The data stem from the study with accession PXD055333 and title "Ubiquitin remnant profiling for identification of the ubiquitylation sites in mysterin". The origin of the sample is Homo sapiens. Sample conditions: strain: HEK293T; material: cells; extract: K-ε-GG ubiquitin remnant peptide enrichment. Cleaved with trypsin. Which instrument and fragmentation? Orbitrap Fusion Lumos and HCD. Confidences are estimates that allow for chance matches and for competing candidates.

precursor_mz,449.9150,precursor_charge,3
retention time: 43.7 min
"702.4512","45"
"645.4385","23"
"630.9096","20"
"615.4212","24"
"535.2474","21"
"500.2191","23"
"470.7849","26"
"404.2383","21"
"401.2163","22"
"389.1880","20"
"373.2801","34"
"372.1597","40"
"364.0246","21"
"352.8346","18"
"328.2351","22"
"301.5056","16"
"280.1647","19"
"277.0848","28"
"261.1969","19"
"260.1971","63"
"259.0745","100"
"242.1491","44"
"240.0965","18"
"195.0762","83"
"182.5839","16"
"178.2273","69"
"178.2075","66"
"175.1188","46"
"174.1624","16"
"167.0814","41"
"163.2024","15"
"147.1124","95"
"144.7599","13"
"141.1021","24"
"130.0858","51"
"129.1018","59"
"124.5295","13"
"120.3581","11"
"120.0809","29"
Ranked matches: {"EM[Oxidation]LQQSK[GG]ILK": "99%"}
Chemical formula: C57H102N16O19S
Bond coverage: 6 of 9
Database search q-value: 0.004
Measured neutral mass: 1346.723 Da
Residues whose order the peaks leave open: E1-M2, L3-Q5
Fragment assignments: 259.0745 is b2-18, 147.1124 is y1, 260.1971 is y2, 129.1018 is y1-18, 130.0858 is y1-17, 702.4512 is y5, 372.1597 is b3-18, 373.2801 is y3, 277.0848 is b2, 470.7849 is y7-18^2, 615.4212 is y4, 500.2191 is b4-18, 389.1880 is int(M[Oxidation]LQ)